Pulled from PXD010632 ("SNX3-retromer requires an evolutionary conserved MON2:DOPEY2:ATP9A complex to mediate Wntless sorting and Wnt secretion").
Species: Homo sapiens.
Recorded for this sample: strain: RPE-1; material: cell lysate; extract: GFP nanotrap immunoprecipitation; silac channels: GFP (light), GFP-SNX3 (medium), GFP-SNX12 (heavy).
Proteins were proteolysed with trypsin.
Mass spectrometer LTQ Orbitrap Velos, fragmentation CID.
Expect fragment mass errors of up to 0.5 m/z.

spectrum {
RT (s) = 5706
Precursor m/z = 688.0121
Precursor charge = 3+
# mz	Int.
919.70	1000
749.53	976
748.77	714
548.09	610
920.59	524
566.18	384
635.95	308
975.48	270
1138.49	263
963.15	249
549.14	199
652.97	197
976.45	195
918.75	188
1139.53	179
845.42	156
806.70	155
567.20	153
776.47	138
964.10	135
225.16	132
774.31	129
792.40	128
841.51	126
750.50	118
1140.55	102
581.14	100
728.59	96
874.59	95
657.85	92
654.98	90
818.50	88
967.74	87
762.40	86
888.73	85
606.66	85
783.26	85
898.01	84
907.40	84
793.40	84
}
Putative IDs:
1. HSPEDPEK[+4.0251]YSC[+57.0215]FALFVK[+4.0251] [0.99]
Molecular formula: C94H128[2H]8N22O28S
Mass error: +1.3 ppm
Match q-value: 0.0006
Protein: DNA-dependent protein kinase catalytic subunit (PRKDC, P78527)
Residues: 693-709
Species: Homo sapiens
Precursor neutral mass: 2061.014 Da
Residues whose order the peaks leave open: P3-E4, P6-E7, S10-C11, F12-K17
Annotation: 728.59 y6, 975.48 y8, 1138.49 y9, 635.95 y10++, 748.77 y12++, 806.70 y13++, 919.70 y15++, 963.15 y16++, 225.16 b2, 566.18 b5, 792.40 b7, 548.09 b5-H2O, 774.31 b7-H2O, 898.01 b15-H2O++, 581.14 y14+++ or y5, 907.40 b15++ or b8-NH3, 549.14 b5-H2O M+1, 567.20 b5 M+1, 793.40 b7 M+1, 976.45 y8 M+1, 1139.53 y9 M+1